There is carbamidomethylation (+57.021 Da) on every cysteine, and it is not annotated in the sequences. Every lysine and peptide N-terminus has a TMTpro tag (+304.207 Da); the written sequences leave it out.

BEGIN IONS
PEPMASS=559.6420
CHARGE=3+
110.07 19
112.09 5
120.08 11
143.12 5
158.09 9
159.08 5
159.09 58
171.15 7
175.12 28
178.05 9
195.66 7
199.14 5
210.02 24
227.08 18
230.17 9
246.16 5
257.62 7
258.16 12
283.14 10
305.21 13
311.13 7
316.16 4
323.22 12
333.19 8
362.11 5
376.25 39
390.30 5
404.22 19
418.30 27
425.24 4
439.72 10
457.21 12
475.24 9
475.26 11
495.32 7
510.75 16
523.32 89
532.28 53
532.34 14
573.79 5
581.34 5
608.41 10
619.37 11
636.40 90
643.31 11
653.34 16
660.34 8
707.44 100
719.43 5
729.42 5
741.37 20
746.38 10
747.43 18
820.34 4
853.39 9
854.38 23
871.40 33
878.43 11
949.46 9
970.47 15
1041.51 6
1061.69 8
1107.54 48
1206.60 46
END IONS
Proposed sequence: AFLAVN(-17.03)GGQGAASAR
Assignment confidence: 70%
Alternative assignments: something else 30%
Peak annotations: Imm-R-NH3 = 112.09 | Imm-F = 120.08 | y1-NH3 = 158.09 | internal-AS = 159.08 | y1 = 175.12 | y2 = 246.16 | whole tag = 305.21 | internal-VN(-17.03)GG = 311.13 | y3-NH3 = 316.16 | y3 = 333.19 | b1 = 376.25 | y4 = 404.22 | y5 = 475.26 | a2 = 495.32 | b2 = 523.32 | y6 = 532.28 | a3 = 608.41 | b3 = 636.40 | y7-NH3 = 643.31 | y7 = 660.34 | b4 = 707.44 | y10-H2O = 853.39 | y10 = 871.40 | y11 = 970.47 | y12 = 1041.51

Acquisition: The digest was prepared with trypsin. The spectra were recorded on Orbitrap Exploris 480. Fragment peaks have been charge-reduced to 1+ wherever their charge could be determined.